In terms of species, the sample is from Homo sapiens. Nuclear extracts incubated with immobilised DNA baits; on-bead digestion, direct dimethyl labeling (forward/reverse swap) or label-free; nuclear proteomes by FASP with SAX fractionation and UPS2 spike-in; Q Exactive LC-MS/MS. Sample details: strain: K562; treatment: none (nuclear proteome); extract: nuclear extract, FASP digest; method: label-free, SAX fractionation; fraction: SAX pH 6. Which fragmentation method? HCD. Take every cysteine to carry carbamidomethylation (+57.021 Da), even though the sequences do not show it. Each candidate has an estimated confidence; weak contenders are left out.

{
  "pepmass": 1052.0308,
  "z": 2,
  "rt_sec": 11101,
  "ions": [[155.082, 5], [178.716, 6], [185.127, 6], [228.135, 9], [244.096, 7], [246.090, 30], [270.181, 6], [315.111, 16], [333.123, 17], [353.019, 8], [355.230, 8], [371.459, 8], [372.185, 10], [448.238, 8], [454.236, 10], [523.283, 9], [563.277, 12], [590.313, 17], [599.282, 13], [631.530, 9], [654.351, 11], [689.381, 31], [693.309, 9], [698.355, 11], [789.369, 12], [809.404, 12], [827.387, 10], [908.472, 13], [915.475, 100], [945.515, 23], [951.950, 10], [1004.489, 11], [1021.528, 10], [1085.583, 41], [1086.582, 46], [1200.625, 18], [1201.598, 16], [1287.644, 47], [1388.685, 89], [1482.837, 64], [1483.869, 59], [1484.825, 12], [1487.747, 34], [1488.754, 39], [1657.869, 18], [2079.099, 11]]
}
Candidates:
1. MNSLGLVTSN(deam)GLPEVENLSK (confidence 0.99)
Mods: deamidation on N10
Chemical formula: C89H151N23O33S
From protein: Retinoblastoma-associated protein (RB1, P06400)
Protein positions: 300-319
Taxon: Homo sapiens
Precursor neutral mass: 2102.047 Da
Annotation: 915.475 y8, 1388.685 y13, 1287.644 y12, 1086.582 y10 M+1, 1085.583 y10, 1488.754 y14 M+1, 1487.747 y14, 689.381 y6, 246.090 b2, 1657.869 y16, 590.313 y5, 333.123 b3, 315.111 b3-H2O, 599.282 b6-NH3, 698.355 b7-NH3, 372.185 int NSLG, 228.135 int NL, 270.181 int GLV